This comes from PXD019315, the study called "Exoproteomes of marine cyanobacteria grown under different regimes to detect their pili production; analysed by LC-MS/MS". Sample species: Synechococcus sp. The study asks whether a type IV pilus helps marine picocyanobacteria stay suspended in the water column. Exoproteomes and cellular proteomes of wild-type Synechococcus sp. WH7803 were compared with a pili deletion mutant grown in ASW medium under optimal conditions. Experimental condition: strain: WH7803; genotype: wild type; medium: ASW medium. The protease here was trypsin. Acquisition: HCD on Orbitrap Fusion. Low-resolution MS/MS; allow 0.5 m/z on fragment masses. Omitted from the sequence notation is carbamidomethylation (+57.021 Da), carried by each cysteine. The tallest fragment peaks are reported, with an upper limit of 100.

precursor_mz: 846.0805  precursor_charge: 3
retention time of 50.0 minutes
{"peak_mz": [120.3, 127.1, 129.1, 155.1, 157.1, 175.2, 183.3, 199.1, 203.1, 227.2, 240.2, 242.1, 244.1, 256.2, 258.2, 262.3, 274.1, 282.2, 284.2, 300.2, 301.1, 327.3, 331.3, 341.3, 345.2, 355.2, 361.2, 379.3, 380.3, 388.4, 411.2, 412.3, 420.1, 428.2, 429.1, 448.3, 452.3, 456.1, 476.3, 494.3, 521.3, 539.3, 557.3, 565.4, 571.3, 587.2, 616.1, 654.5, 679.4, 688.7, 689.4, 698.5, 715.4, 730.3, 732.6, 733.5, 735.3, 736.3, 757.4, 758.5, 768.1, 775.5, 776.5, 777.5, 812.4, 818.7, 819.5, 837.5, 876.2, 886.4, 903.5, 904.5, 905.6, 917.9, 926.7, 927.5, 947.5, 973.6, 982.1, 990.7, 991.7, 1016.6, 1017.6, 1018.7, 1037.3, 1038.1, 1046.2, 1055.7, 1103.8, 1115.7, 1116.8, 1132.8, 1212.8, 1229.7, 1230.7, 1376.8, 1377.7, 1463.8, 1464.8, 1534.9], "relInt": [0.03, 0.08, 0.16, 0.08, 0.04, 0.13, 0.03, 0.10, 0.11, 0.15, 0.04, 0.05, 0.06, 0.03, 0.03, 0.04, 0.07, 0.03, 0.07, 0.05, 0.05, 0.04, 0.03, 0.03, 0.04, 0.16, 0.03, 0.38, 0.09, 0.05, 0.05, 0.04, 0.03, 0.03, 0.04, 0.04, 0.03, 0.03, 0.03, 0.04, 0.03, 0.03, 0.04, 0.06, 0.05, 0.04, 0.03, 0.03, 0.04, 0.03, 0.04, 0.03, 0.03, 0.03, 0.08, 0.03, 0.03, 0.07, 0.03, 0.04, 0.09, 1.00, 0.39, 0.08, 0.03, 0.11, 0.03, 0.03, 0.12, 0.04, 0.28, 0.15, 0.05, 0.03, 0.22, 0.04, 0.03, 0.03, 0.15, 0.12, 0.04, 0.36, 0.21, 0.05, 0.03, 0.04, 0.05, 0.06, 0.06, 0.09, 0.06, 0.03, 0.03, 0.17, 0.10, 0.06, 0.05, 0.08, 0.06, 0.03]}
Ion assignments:
175.2,y1
203.1,b2
256.2,b3-H2O
274.1,b3
331.3,b4
361.2,y3-H2O
379.3,y3
380.3,y3 M+1
428.2,b5
452.3,y8++
476.3,y4-H2O
494.3,y4
557.3,b6
565.4,y5
732.6,y13++
757.4,y7-H2O
768.1,y14++
775.5,y7
776.5,y7 M+1
818.7,y15++
876.2,y16++
903.5,y8
904.5,y8 M+1
926.7,y17++
990.7,y18++
1016.6,y9
1017.6,y9 M+1
1103.8,y20++
1115.7,y10
1116.8,y10 M+1
1229.7,y11
1230.7,y11 M+1
1376.8,y12
1377.7,y12 M+1
1463.8,y13
1464.8,y13 M+1
1534.9,y14
Leading candidate: SDAGPEQTDTASFNVLKPLADGFR
Est. probability: 99%
Calculated mass: 2535.2241 Da
Error: -1.8 ppm
Explained intensity: 62%
Bonds covered: 20 of 23
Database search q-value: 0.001
Observed mass: 2535.220 Da
Order not fixed by the main ion series: S1-D2, P18-L19, G22-F23